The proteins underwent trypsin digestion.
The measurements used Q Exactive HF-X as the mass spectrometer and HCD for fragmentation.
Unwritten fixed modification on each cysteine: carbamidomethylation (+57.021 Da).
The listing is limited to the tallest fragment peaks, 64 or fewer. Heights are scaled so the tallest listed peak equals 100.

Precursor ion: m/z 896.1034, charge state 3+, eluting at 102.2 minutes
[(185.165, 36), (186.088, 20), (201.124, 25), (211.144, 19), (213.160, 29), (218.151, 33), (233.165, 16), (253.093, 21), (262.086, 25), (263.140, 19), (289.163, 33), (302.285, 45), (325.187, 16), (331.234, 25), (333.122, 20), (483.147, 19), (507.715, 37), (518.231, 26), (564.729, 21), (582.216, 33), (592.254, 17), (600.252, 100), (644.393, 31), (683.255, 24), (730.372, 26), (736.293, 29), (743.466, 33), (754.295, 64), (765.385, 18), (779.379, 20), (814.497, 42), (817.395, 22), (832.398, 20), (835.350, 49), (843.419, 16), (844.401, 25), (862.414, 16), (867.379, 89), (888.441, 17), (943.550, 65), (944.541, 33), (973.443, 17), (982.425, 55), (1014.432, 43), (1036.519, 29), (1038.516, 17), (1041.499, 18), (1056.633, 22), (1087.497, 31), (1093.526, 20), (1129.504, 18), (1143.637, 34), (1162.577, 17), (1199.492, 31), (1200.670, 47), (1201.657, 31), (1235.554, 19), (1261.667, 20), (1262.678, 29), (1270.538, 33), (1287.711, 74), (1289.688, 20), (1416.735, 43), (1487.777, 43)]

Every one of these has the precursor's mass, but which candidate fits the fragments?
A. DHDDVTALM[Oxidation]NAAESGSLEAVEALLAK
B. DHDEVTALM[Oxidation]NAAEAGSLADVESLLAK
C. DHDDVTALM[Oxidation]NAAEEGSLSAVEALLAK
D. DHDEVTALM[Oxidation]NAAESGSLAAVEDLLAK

It is A, DHDDVTALM[Oxidation]NAAESGSLEAVEALLAK. How many b and y ions match? 23 for A, 3 for B, 20 for C and 3 for D.

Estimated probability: 99%
Marked peaks:
- 186.09: internal-NA
- 201.12: y2-NH3
- 218.15: y2
- 253.09: b2
- 262.09: internal-M[Oxidation]N
- 331.23: y3
- 333.12: internal-M[Oxidation]NA
- 483.15: b4
- 507.72: b9++
- 564.73: b10++
- 582.22: b5
- 600.25: b11++
- 644.39: y6
- 683.26: b6
- 736.29: b7-H2O
- 743.47: y7
- 754.30: b7
- 814.50: y8
- 867.38: b8
- 943.55: y9
- 1014.43: b9
- 1056.63: y10
- 1199.49: b11
- 1200.67: y12
- 1270.54: b12
- 1287.71: y13
- 1416.74: y14
- 1487.78: y15